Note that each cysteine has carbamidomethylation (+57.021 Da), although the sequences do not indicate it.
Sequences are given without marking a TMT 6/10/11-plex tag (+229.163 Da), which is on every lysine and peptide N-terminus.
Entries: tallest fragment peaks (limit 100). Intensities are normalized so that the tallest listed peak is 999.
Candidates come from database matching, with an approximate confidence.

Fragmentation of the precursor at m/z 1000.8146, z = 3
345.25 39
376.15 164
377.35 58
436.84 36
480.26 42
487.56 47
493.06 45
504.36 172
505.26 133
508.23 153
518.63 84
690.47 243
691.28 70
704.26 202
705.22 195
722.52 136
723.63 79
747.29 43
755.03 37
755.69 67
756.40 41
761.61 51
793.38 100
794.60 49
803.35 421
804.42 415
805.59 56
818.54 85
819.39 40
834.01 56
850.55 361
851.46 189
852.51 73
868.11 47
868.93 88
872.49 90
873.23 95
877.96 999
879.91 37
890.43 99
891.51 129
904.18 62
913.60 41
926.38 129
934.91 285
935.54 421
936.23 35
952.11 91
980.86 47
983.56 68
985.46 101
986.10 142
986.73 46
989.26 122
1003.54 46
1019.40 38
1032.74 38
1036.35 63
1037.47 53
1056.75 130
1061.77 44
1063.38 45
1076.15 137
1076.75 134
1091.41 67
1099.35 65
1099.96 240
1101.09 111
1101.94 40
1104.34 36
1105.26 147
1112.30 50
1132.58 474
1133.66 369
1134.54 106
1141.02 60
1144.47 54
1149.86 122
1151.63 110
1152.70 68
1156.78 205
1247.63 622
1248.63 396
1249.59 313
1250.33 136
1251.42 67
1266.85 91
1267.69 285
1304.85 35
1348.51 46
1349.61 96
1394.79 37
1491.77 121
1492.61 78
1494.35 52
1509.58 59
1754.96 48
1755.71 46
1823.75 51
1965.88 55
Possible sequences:
1. DYPVVSIEDPFDQDDWGAW(+31.99)QK - very likely
PTMs: dioxidation on W19 | Chemical formula: C131[13C]8H196N28[15N]2O44 | Monoisotopic mass: 2999.4231 Da | Precursor mass error: -0.4 ppm | Share of listed intensity explained: 46% | Bonds covered: 18 of 20 | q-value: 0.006 | Precursor neutral mass: 2999.422 Da | Order taken from the database: P3-V4, P10-F11
Identified fragments:
* 345.25 = b(1)+
* 376.15 = y(1)+
* 377.35 = y(1)+ iso1
* 480.26 = a(2)+
* 504.36 = y(2)+
* 508.23 = b(2)+
* 518.63 = y(6)++
* 704.26 = b(4)+
* 722.52 = y(3)+
* 723.63 = y(3)+ iso1
* 793.38 = y(4)+
* 803.35 = b(5)+
* 850.55 = y(5)+
* 851.46 = y(5)+ iso1
* 868.11 = b(13)++
* 872.49 = b(6)-H2O+
* 890.43 = b(6)+
* 926.38 = y(13)-NH3++ or y(13)-H2O++
* 934.91 = y(13)++
* 985.46 = b(7)-H2O+
* 1003.54 = b(7)+
* 1019.40 = y(6)-NH3+
* 1036.35 = y(6)+
* 1037.47 = y(6)+ iso1
* 1076.15 = b(16)++
* 1099.96 = y(16)++
* 1132.58 = b(8)+
* 1133.66 = b(8)+ iso1
* 1151.63 = y(7)+
* 1152.70 = y(7)+ iso1
* 1247.63 = b(9)+
* 1248.63 = b(9)+ iso1
* 1394.79 = y(9)+
* 1491.77 = b(11)+
* 1492.61 = b(11)+ iso1
* 1509.58 = y(10)+

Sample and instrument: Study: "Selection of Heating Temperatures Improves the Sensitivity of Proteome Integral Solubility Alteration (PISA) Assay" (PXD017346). Taxonomy: Homo sapiens. The enzyme used for digestion was trypsin. Instrument: Orbitrap Fusion, CID. MS2 resolution: low (0.5 m/z tolerance).